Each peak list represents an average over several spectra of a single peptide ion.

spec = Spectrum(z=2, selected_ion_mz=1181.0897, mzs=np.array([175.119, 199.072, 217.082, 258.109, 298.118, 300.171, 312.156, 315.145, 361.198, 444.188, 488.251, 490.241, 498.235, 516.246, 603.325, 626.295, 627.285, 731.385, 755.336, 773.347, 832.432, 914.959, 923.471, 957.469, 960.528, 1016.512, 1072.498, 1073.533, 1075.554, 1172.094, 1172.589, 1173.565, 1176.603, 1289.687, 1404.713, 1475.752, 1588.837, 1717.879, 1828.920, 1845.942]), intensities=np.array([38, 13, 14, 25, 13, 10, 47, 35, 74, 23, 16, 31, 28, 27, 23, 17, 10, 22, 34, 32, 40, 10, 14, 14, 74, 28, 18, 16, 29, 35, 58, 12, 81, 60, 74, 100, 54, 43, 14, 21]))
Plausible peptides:
  ESLWQELADITDKTQLEWR: high
PTMs: none
Monoisotopic mass: 2360.1648 Da
Matched intensity: 96%
Source protein: Uncharacterized protein YbeL (ybeL, P0AAT9)
Position in protein: 84-102
Species: Escherichia coli
Assigned peaks: 175.119 is y1; 199.072 is b2-18; 217.082 is b2; 258.109 is int. QE; 300.171 is int. LW; 312.156 is b3-18; 315.145 is int. WQ; 361.198 is y2; 444.188 is int. WQE; 488.251 is a4; 490.241 is y3; 498.235 is b4-18; 516.246 is b4; 603.325 is y4; 626.295 is b5-18; 731.385 is y5; 755.336 is b6-18; 773.347 is b6; 832.432 is y6; 914.959 is y15-17(2+); 923.471 is y15(2+); 957.469 is b8; 960.528 is y7; 1016.512 is y16(2+); 1072.498 is b9; 1075.554 is y8; 1172.094 is prec-18(2+); 1172.589 is prec-17(2+); 1176.603 is y9; 1289.687 is y10; 1404.713 is y11; 1475.752 is y12; 1588.837 is y13; 1717.879 is y14; 1828.920 is y15-17; 1845.942 is y15

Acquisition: Sample: Escherichia coli. For these spectra the fragmentation method was HCD.